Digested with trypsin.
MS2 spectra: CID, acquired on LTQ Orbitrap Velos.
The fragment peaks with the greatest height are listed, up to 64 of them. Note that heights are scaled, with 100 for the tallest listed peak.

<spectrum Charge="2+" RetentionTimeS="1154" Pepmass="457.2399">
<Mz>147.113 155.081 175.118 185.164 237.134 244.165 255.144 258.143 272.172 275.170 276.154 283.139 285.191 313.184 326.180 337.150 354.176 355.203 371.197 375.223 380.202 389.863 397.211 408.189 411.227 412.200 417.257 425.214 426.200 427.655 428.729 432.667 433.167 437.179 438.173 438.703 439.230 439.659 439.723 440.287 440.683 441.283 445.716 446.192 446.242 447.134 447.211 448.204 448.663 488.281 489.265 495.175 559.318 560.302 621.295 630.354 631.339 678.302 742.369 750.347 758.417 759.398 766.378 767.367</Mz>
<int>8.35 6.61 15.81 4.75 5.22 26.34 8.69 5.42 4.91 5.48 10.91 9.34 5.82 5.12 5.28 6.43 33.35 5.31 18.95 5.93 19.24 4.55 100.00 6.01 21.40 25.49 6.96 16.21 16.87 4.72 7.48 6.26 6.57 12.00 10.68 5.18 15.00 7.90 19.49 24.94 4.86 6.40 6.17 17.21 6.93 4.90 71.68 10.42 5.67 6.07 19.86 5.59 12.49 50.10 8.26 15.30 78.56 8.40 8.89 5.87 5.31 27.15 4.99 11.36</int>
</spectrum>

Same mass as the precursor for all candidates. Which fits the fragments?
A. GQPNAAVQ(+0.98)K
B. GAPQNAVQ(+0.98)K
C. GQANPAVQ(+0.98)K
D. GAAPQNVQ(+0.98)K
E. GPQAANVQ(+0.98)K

GPQAANVQ(+0.98)K, option E.

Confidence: good
Ions assigned: 147.113: y1, 276.154: y2, 375.223: y3, 489.265: y4, 560.302: y5, 631.339: y6, 759.398: y7, 380.202: y7²⁺, 428.729: y8²⁺, 155.081: b2, 283.139: b3, 354.176: b4, 425.214: b5, 767.367: b8, 258.143: y2-H2O, 742.369: y7-NH3, 337.150: b4-NH3, 408.189: b5-NH3, 621.295: b7-NH3, 255.144: a3, 326.180: a4